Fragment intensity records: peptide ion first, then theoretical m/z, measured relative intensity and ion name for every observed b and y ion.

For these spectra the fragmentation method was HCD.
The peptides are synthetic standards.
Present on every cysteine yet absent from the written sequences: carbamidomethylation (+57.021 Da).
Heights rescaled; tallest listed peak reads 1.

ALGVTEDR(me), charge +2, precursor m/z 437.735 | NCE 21
185.128,0.33 = b2;
189.135,0.01 = y1;
242.150,0.12 = b3;
304.162,0.02 = y2;
317.164,0.01 = y5^2;
341.218,0.08 = b4;
345.674,0.02 = y6^2;
402.217,0.10 = y7^2;
433.204,0.05 = y3;
534.252,0.46 = y4;
633.320,0.07 = y5;
690.342,1.00 = y6

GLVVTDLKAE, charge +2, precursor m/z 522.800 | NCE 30
148.060,0.08 = y1;
171.113,0.52 = b2;
219.098,0.06 = y2;
270.181,0.94 = b3;
338.679,0.03 = y6^2;
347.193,0.28 = y3;
369.250,0.09 = b4;
388.213,0.02 = y7^2;
437.748,0.02 = y8^2;
460.277,0.30 = y4;
470.297,0.03 = b5;
575.304,0.23 = y5;
585.324,0.02 = b6;
676.351,1.00 = y6;
698.408,0.03 = b7;
775.420,0.73 = y7;
874.488,0.20 = y8;
897.540,0.02 = b9

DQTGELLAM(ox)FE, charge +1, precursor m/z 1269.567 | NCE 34
148.060,0.03 = y1;
244.093,0.73 = b2;
295.129,0.51 = y2;
345.140,0.44 = b3;
402.162,0.20 = b4;
442.164,0.79 = y3;
513.201,0.86 = y4;
531.205,1.00 = b5;
626.285,0.88 = y5;
644.289,0.93 = b6;
739.370,0.49 = y6;
757.373,0.41 = b7;
828.410,0.41 = b8;
975.445,0.09 = b9;
1026.481,0.02 = y9